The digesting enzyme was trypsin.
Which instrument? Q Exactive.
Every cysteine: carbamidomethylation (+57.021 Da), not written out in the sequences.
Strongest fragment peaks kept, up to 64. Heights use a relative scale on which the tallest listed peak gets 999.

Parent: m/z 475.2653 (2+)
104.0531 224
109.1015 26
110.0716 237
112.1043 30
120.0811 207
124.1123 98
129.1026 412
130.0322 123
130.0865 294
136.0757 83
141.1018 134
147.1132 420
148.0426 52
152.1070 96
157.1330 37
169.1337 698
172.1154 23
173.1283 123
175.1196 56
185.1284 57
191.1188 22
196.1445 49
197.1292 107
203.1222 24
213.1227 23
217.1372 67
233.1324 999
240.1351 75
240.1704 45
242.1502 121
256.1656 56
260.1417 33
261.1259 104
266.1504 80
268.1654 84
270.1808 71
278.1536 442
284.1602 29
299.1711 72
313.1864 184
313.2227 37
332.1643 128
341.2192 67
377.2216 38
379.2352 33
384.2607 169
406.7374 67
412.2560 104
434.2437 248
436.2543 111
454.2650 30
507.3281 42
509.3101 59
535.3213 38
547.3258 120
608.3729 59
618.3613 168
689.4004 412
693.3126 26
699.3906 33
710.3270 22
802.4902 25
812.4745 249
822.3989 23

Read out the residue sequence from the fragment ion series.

The precursor ion (m/z 475.2653, charge 2+) has a neutral mass of 948.516 Da.

For the y series, read from the C-terminus and start from water plus a proton (19.018):
y1 147.1132: +128.0954 = K
y2 278.1536: +131.0404 = M
y3 377.2216: +99.0680 = V
y4 434.2437: +57.0221 = G
y5 547.3258: +113.0821 = L/I
y6 618.3613: +71.0355 = A
y7 689.4004: +71.0391 = A
y8 802.4902: +113.0898 = L/I
The whole peptide (MH+) lies 147.03 above the last y ion, matching M(+15.99)

From the N-terminus, the b series, with one proton (1.007) as its origin:
b2 261.1259: +260.1186 = possibly L/I + M(+15.99), or P + Y (order not shown)
b3 332.1643: +71.0384 = A

We match the spectrum to M(ox)IAALGVMK, calculated mass 948.514 Da. Note that the steps do not separate L from I.

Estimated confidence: very strong, 99%
Assignments: {"imm(M)": 104.0531, "y(1)-H2O": 129.1026, "y(1)-NH3": 130.0865, "y(1)": 147.1132, "IA-CO internal": 157.1330, "IA internal": 185.1284, "b(2)-CH4SO": 197.1292, "a(2)": 233.1324, "ALG internal": 242.1502, "IAA internal": 256.1656, "y(2)-H2O": 260.1417, "b(2)": 261.1259, "b(3)-CH4SO": 268.1654, "LGV internal": 270.1808, "y(2)": 278.1536, "AALG internal": 313.1864, "b(3)": 332.1643, "ALGV internal": 341.2192, "y(3)": 377.2216, "y(4)": 434.2437, "b(6)-CH4SO": 509.3101, "y(5)": 547.3258, "b(7)-CH4SO": 608.3729, "y(6)": 618.3613, "y(7)": 689.4004, "y(8)": 802.4902}